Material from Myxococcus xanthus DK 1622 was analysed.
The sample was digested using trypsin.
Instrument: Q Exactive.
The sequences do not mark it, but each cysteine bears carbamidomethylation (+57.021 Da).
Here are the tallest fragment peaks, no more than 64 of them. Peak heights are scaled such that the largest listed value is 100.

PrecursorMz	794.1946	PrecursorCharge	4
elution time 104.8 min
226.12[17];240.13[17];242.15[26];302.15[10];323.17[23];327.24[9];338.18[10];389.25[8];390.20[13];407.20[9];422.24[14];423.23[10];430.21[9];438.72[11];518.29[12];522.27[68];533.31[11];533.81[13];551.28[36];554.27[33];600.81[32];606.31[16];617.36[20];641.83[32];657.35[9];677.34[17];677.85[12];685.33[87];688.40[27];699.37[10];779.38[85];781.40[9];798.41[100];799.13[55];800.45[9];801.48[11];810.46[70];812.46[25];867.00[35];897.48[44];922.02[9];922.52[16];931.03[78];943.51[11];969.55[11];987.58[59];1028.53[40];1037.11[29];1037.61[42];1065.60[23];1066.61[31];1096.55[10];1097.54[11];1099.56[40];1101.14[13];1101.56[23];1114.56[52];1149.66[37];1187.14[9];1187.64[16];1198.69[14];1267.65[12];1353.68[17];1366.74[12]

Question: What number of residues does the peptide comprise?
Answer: 28 amino acid residues.

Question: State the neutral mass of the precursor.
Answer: With 1.00728 as the proton mass, (m/z − 1.00728) × 4 = 3172.749 Da.

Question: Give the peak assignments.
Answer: 226.12 = internal-PQ; 242.15 = a(3); 323.17 = internal-PQP; 389.25 = y(3); 390.20 = b(7)(2+); 407.20 = b(4); 422.24 = internal-PPQV; 430.21 = b(8)-17(2+); 438.72 = b(8)(2+); 518.29 = y(4); 551.28 = b(10)(2+); 554.27 = b(5); 600.81 = b(11)(2+); 617.36 = y(5); 657.35 = b(12)(2+); 688.40 = y(6); 779.38 = b(7); 799.13 = y(21)(3+); 801.48 = y(7); 810.46 = y(14)(2+); 867.00 = y(15)(2+); 922.02 = y(16)-18(2+); 922.52 = y(16)-17(2+); 931.03 = y(16)(2+); 987.58 = y(17)(2+); 1037.11 = y(18)(2+); 1037.61 = y(18)(2+) iso1; 1101.14 = y(19)(2+); 1149.66 = y(20)(2+); 1187.14 = b(21)(2+); 1187.64 = b(21)(2+) iso1

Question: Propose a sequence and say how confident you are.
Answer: TPAHFPQPPQVLQLPRPPELELAVELTR
Chance of being right: 99%
Probably co-isolated: ALGLGTDAIMGNPAAMVLYPSYR (3+), giving 338.18 = y(2); 522.27 = y(4); 685.33 = y(5); 699.37 = b(8); 798.41 = y(6); 812.46 = b(9); 897.48 = y(7); 1028.53 = y(8); 1099.56 = y(9); 1114.56 = b(12); 1267.65 = y(11); 1353.68 = b(15)